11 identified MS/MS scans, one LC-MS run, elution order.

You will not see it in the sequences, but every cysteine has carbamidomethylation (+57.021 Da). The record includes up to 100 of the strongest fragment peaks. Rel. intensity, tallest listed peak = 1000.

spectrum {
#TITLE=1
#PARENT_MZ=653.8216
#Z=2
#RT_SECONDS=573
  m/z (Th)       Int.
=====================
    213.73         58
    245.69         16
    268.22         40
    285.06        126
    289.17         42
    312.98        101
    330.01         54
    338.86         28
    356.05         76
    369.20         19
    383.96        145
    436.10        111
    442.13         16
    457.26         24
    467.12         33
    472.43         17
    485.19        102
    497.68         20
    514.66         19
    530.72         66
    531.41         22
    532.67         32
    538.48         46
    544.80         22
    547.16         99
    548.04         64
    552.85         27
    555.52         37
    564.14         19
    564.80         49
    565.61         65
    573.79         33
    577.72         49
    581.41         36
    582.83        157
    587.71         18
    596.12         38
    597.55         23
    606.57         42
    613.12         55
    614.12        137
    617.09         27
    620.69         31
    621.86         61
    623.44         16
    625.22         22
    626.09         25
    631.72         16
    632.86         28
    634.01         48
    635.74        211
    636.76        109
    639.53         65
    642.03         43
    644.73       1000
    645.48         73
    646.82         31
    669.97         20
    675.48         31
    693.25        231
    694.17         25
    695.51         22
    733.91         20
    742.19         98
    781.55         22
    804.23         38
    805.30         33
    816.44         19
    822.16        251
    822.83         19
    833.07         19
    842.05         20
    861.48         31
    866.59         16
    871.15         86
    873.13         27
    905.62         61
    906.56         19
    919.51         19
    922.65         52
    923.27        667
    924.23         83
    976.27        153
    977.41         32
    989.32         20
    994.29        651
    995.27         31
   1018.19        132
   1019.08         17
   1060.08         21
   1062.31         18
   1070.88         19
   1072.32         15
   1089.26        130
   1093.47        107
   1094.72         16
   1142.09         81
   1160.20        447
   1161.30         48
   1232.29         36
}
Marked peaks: y3 at 289.17; y4 at 436.10; y6 at 693.25; y7 at 822.16; y8 at 923.27; y9 at 994.29; y10 at 1093.47; y11^2 at 582.83; b4 at 312.98; b5 at 383.96; b6 at 485.19; b7 at 614.12; b8 at 742.19; b9 at 871.15; b10 at 1018.19; b11 at 1089.26; b12 at 1160.20; y7-18 at 804.23; y9-18 at 976.27; b6-18 at 467.12; b7-18 at 596.12; a4 at 285.06; a5 at 356.05; y10^2 or y5-18 at 547.16; parent-18^2 at 644.73; y6+i at 694.17; y8+i at 924.23; y9-18+i at 977.41; y9+i at 995.27; b10+i at 1019.08; b12+i at 1161.30
Candidate sequences:
1. AAAVATEQEM(+15.99)AAK (prob. 99%)
PTMs: oxidation on M10; Calculated monoisotopic mass: 1305.6235 Da; Matched intensity: 68%; Cleavages seen: 11 of 12; Measured neutral mass: 1305.629 Da; Residues the ladder does not order: none

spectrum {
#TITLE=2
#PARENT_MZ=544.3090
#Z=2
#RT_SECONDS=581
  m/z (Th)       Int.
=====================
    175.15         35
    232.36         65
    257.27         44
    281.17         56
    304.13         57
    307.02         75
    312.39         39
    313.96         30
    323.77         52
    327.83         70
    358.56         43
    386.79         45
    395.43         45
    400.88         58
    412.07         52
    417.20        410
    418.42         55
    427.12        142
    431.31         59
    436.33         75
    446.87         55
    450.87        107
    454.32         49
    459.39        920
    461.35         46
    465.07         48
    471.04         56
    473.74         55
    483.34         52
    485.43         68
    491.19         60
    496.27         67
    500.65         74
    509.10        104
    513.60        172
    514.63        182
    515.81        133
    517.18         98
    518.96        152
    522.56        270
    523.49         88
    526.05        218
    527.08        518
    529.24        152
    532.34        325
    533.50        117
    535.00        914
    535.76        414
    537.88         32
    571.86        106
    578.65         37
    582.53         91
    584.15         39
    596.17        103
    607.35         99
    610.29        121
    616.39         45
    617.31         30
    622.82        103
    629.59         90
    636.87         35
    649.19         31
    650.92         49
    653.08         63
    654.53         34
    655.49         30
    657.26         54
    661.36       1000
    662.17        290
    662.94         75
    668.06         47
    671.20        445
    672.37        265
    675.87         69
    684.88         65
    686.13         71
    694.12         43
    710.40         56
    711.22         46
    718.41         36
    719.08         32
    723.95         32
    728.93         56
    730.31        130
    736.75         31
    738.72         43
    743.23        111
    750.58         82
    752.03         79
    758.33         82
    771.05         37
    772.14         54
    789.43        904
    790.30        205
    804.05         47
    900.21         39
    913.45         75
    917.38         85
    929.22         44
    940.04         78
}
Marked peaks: y1 at 175.15; y2 at 304.13; y3 at 417.20; y4 at 532.34; y5 at 661.36; y6 at 789.43; y7 at 917.38; y7^2 at 459.39; b4 at 427.12; b6 at 671.20; b8 at 913.45; b3-18 at 281.17; parent-18^2 at 535.00; y4+i at 533.50; y5+i at 662.17; y6+i at 790.30
Candidate sequences:
1. GLKKEDIER (prob. 99%)
PTMs: none; Calculated monoisotopic mass: 1086.6033 Da; Matched intensity: 46%; Cleavages seen: 7 of 8; Measured neutral mass: 1086.603 Da; Residues the ladder does not order: G1-L2

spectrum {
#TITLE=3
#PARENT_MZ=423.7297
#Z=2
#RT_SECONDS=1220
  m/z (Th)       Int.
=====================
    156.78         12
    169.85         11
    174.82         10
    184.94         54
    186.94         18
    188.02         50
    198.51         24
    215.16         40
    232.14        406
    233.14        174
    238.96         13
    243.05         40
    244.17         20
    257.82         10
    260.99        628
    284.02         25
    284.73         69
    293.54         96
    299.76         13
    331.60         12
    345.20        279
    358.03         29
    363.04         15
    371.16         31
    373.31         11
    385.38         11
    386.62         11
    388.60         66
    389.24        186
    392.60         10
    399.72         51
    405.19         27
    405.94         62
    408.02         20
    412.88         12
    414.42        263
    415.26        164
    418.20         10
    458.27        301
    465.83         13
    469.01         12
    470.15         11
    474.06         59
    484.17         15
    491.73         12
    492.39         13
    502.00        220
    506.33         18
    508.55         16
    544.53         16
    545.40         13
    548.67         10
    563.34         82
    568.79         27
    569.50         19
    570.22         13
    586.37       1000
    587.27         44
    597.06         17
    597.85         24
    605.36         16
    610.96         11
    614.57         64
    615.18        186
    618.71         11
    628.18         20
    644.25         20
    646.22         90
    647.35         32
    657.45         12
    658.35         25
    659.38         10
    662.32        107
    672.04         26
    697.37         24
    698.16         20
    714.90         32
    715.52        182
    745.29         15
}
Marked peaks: y2 at 232.14; y3 at 345.20; y4 at 458.27; y5 at 586.37; y5^2 at 293.54; y6 at 715.52; b2 at 260.99; b3 at 389.24; b4 at 502.00; b5 at 615.18; y2-17 at 215.16; y6-18 at 697.37; b2-18 at 243.05; b3-18 at 371.16
Candidate sequences:
1. MEQILGR (prob. 99%)
PTMs: none; Calculated monoisotopic mass: 845.4429 Da; Matched intensity: 62%; Cleavages seen: 5 of 6; Measured neutral mass: 845.445 Da; Residues the ladder does not order: G6-R7

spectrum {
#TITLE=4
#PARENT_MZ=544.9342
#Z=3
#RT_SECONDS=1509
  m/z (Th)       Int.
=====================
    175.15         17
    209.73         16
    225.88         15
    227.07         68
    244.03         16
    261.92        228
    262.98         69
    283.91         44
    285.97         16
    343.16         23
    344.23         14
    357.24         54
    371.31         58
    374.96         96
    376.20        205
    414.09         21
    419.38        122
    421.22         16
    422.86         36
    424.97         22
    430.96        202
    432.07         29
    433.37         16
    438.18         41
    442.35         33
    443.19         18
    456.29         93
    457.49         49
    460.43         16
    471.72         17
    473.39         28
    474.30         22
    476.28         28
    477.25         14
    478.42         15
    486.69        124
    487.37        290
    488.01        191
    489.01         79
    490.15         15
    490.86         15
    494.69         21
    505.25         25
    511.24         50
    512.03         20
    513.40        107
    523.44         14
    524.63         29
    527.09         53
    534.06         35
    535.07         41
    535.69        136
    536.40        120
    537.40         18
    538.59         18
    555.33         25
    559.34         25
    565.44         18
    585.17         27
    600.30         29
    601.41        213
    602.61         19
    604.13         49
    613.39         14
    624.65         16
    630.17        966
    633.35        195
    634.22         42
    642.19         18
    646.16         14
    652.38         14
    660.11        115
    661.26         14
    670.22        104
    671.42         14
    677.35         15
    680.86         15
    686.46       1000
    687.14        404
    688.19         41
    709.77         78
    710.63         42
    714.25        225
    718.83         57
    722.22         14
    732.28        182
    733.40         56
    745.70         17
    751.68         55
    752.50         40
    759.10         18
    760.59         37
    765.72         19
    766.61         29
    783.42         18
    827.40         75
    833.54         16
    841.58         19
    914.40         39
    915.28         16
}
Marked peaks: y8^2 at 487.37; y10^2 at 601.41; y11^2 at 630.17; y12^2 at 686.46; b2 at 261.92; b3 at 374.96; b6 at 660.11; y6-18 at 670.22; y9-18^2 at 535.69; b5-18 at 527.09; b6+i at 661.26
Candidate sequences:
1. TCIGLDERPDAMVR (prob. 99%)
PTMs: only the fixed ones; Calculated monoisotopic mass: 1631.7760 Da; Matched intensity: 42%; Cleavages seen: 4 of 13; Measured neutral mass: 1631.781 Da; Residues the ladder does not order: T1-C2, L5-D6, E7-R14

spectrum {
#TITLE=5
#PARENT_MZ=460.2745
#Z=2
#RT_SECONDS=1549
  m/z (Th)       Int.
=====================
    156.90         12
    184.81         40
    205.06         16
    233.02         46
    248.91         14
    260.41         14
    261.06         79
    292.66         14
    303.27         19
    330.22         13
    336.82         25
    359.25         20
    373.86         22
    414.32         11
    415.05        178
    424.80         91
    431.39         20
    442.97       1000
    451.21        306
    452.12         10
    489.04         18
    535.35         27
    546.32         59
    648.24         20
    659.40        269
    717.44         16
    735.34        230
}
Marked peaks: y5 at 535.35; y7 at 735.34; y8^2 at 424.80; b2 at 184.81; y7-18^2 at 359.25; parent-18^2 at 451.21
Candidate sequences:
1. ALSLTSISK (prob. 90%)
PTMs: none; Calculated monoisotopic mass: 918.5386 Da; Matched intensity: 28%; Cleavages seen: 3 of 8; Measured neutral mass: 918.534 Da; Residues the ladder does not order: S3-L4, T5-K9

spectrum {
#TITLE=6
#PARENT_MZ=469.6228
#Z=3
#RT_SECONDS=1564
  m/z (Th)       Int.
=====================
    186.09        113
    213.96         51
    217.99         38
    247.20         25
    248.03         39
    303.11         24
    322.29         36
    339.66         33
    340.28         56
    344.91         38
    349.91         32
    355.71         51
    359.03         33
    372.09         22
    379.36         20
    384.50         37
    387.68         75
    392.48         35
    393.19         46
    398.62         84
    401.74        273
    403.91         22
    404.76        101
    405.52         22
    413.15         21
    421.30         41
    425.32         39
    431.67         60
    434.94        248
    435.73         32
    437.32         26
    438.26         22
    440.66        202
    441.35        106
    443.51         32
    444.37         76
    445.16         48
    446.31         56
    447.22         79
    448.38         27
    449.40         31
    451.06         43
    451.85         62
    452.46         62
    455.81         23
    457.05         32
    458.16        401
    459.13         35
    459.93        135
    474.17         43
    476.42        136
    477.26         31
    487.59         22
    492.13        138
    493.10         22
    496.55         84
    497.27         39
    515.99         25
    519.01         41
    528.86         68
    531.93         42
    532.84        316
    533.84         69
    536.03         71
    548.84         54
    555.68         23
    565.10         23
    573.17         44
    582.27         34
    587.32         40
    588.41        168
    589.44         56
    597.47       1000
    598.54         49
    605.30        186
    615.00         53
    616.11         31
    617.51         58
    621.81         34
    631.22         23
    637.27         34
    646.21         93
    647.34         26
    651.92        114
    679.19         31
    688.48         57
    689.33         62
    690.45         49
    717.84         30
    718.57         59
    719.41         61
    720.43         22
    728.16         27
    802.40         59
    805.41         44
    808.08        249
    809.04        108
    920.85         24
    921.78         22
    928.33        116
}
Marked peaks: y4 at 492.13; y5 at 605.30; y8 at 928.33; y10^2 at 597.47; y10^3 at 398.62; b2 at 213.96; b6 at 689.33; b7 at 802.40; b7^2 at 401.74; b8^2 at 458.16; a2 at 186.09; y10-18^2 or y5-17 at 588.41; y4+i at 493.10
Candidate sequences:
1. NVHKPLIIFTPK (prob. 99%)
PTMs: none; Calculated monoisotopic mass: 1405.8446 Da; Matched intensity: 35%; Cleavages seen: 5 of 11; Measured neutral mass: 1405.847 Da; Residues the ladder does not order: N1-V2, H3-K4, P5-L6, F9-K12

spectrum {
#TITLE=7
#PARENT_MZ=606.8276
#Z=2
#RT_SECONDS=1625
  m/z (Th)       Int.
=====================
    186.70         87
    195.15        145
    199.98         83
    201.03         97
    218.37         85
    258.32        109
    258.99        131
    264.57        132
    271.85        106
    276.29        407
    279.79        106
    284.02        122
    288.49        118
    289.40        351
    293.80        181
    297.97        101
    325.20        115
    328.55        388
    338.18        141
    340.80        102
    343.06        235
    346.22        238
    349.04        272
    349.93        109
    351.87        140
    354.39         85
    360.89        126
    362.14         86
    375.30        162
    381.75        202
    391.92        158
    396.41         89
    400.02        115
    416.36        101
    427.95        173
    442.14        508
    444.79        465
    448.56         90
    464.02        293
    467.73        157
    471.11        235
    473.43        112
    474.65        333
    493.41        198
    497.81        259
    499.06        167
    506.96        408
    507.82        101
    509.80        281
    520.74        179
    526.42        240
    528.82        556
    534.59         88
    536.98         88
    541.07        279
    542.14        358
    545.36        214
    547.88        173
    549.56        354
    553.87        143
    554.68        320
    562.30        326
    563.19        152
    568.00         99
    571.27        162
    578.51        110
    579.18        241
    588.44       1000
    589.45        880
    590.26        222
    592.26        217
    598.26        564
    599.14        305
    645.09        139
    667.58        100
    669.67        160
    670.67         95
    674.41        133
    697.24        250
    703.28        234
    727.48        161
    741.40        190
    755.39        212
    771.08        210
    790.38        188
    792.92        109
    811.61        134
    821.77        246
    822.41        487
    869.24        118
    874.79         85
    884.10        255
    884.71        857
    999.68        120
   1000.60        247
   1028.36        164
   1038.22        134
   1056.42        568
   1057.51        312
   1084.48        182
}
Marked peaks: y2 at 276.29; y8 at 884.71; y9 at 999.68; y10 at 1056.42; y10^2 at 528.82; y11^2 at 578.51; b9 at 822.41; b7-18 at 592.26; parent-18^2 at 598.26; y10+i at 1057.51
Candidate sequences:
1. GVGDPAILVDEK (prob. 95%)
PTMs: none; Calculated monoisotopic mass: 1211.6398 Da; Matched intensity: 19%; Cleavages seen: 6 of 11; Measured neutral mass: 1211.641 Da; Residues the ladder does not order: P5-V9, E11-K12

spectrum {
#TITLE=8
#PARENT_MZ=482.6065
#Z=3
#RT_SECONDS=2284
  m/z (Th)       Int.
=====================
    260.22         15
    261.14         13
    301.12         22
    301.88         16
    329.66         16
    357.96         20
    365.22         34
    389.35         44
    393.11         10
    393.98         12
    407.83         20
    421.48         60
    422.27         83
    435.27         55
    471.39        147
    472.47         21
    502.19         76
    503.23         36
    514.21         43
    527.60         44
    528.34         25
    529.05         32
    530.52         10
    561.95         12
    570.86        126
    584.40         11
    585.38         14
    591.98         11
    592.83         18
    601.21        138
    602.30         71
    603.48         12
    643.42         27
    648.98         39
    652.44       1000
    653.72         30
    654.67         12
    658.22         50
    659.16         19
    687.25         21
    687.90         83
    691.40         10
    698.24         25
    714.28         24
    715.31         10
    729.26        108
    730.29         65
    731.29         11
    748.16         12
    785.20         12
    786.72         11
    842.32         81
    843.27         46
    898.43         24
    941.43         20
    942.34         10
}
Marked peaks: y6 at 698.24; y8 at 898.43; y9^2 at 514.21; y10^2 at 570.86; y11^2 at 652.44; y12^2 at 687.90; b8-18^2 at 422.27
Candidate sequences:
1. AAYLETVLSTHLK (prob. 99%)
PTMs: none; Calculated monoisotopic mass: 1444.7926 Da; Matched intensity: 46%; Cleavages seen: 6 of 12; Measured neutral mass: 1444.798 Da; Residues the ladder does not order: T6-V7, L8-K13

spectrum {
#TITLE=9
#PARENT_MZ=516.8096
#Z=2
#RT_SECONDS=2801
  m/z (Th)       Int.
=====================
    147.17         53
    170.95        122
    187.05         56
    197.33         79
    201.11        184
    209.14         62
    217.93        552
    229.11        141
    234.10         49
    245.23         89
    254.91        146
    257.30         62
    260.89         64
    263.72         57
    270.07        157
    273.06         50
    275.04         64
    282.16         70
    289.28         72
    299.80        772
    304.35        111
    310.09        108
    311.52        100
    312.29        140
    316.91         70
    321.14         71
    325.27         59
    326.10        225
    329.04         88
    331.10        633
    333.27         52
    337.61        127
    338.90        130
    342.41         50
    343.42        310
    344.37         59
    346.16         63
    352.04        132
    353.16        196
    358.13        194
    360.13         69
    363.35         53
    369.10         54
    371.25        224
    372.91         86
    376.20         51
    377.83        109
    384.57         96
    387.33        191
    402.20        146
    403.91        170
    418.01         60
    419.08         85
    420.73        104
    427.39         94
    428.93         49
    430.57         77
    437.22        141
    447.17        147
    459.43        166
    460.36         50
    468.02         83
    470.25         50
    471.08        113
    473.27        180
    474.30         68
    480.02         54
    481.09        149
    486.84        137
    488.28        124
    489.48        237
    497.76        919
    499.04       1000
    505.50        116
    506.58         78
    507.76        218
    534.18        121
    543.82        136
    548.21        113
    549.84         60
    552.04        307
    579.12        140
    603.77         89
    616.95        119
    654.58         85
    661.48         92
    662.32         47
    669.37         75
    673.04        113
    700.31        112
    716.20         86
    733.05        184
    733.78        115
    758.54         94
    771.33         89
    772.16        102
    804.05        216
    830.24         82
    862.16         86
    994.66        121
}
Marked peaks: y3 at 260.89; y7 at 733.05; y8 at 804.05; b3 at 299.80; b6 at 673.04; b7 at 772.16; b4-18 at 428.93; parent-18^2 at 507.76
Candidate sequences:
1. DLAFLLVGGK (prob. 99%)
PTMs: none; Calculated monoisotopic mass: 1031.6015 Da; Matched intensity: 12%; Cleavages seen: 4 of 9; Measured neutral mass: 1031.605 Da; Residues the ladder does not order: D1-L2, F4-L6, G8-K10

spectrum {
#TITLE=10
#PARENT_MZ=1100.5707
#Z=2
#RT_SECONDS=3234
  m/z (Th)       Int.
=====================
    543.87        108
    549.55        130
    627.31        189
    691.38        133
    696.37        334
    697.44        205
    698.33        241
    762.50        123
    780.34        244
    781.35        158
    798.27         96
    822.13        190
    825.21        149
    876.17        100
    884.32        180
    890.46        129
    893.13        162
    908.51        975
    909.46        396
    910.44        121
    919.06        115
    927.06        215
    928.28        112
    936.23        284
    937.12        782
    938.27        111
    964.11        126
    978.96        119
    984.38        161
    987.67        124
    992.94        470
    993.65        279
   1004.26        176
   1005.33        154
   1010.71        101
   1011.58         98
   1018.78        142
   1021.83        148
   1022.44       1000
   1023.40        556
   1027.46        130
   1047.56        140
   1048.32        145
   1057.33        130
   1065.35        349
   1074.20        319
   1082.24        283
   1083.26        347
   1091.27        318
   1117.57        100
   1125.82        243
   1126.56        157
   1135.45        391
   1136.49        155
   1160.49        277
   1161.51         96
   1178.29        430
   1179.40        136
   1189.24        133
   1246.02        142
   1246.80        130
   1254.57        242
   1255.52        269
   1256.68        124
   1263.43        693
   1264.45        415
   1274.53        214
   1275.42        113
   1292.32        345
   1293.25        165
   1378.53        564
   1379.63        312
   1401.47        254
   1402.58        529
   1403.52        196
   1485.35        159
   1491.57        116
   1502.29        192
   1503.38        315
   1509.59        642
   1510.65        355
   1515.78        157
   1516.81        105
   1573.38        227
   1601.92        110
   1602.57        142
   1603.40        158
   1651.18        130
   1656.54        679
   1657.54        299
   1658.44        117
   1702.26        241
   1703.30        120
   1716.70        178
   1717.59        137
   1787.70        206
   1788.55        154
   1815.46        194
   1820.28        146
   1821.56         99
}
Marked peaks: y5 at 627.31; y6 at 698.33; y8 at 908.51; y9 at 1022.44; y10 at 1135.45; y11 at 1263.43; y12 at 1378.53; y13 at 1509.59; y14 at 1656.54; y17^2 at 992.94; b7 at 822.13; b8 at 937.12; b9 at 1065.35; b10 at 1178.29; b11 at 1292.32; y13-18 at 1491.57; parent-18^2 at 1091.27; y8+i at 909.46; b8+i at 938.27; y9+i at 1023.40; y10+i at 1136.49; b10+i at 1179.40; y11+i at 1264.45; b11+i at 1293.25; y12+i at 1379.63; y13+i at 1510.65; y14+i at 1657.54
Candidate sequences:
1. SQLSQFMDQINPLAELTHK (prob. 90%)
PTMs: none; Calculated monoisotopic mass: 2199.0994 Da; Matched intensity: 47%; Cleavages seen: 10 of 18; Measured neutral mass: 2199.127 Da; Residues the ladder does not order: S1-Q2, L3-Q5, P12-L13, E15-K19

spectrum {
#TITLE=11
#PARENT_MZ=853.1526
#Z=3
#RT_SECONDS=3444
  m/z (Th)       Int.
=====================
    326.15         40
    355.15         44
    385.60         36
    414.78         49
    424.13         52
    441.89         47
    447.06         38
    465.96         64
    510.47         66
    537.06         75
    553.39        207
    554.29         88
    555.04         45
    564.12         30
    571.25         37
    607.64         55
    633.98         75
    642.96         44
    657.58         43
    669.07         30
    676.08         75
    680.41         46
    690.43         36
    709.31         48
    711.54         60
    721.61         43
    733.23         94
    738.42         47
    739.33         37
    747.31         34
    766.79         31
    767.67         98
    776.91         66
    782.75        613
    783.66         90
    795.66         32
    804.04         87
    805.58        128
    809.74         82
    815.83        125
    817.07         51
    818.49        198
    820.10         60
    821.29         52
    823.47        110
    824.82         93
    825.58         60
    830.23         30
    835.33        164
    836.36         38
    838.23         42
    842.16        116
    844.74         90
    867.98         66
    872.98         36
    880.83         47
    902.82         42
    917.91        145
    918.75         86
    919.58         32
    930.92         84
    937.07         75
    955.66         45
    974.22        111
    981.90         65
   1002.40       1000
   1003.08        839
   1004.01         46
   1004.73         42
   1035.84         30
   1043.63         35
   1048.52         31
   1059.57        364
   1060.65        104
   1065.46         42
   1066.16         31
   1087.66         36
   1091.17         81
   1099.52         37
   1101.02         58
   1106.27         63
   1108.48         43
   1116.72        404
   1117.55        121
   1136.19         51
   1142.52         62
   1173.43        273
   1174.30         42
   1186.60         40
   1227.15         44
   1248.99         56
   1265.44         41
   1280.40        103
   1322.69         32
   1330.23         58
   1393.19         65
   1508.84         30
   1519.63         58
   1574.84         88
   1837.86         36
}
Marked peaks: y3 at 355.15; y15^2 at 818.49; y16^2 at 867.98; y19^2 at 1002.40; y20^2 at 1059.57; y21^2 at 1116.72; y22^2 at 1173.43; y23^3 at 815.83; b8 at 823.47; b8-18 at 805.58
Candidate sequences:
1. LVINNPATVNLDIDAIVNTLVAHK (prob. 90%)
PTMs: none; Calculated monoisotopic mass: 2556.4275 Da; Matched intensity: 29%; Cleavages seen: 8 of 23; Measured neutral mass: 2556.436 Da; Residues the ladder does not order: P6-T8, N10-V21, A22-K24

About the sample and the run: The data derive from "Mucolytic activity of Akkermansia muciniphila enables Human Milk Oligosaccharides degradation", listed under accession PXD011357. This sample is of Akkermansia muciniphila ATCC BAA-835 origin. Digest: trypsin. Instrument: LTQ Orbitrap, CID. Fragment tolerance: 0.5 m/z.